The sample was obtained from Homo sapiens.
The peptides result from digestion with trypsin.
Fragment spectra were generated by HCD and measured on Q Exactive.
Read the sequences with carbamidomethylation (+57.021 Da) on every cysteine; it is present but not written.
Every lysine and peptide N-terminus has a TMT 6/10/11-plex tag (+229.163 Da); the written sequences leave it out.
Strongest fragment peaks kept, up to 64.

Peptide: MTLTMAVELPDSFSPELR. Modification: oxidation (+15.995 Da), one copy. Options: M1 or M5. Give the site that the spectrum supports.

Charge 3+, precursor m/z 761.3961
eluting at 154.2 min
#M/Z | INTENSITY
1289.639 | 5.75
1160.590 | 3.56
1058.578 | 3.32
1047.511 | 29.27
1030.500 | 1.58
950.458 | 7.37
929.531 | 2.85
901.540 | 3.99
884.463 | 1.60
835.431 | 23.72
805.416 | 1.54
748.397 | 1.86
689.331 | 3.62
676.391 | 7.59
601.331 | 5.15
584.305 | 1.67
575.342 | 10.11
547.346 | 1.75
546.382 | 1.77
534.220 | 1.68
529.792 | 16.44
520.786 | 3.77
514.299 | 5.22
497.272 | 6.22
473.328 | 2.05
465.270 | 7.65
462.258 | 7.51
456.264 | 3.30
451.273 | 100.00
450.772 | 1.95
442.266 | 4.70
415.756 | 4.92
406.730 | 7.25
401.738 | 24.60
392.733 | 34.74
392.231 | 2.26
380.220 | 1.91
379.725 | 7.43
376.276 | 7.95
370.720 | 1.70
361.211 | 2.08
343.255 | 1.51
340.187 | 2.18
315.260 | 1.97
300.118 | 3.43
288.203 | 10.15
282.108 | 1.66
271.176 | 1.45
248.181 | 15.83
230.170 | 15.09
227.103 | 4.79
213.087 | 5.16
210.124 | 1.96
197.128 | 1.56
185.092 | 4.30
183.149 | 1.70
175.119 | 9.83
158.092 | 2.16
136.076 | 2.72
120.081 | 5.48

Supporting ion data: b2+ at 462.258, b3+ at 575.342 and b4+ at 676.391. Fit: M5, not M1. The modification lies on M5, hence MTLTM(+15.99)AVELPDSFSPELR.

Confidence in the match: probable
Fragment ions:
  1047.511 y9+
  835.431 y7+
  230.170 whole tag
  288.203 y2+
  575.342 b3+
  175.119 y1+
  676.391 b4+
  462.258 b2+
  950.458 y8+
  497.272 y4-NH3+
  1289.639 y11+
  120.081 imm F
  514.299 y4+
  601.331 y5+
  1160.590 y10+
  300.118 int. PDS
  1058.578 b8-CH4SO+
  929.531 b7-CH4SO+
  340.187 int. ELP
  158.092 y1-NH3+
  361.211 b1+
  748.397 y6+
  547.346 a3+
  534.220 int. PDSFS
  584.305 y5-NH3+
  282.108 int. PDS-H2O
  805.416 b5-H2O+
  271.176 y2-NH3+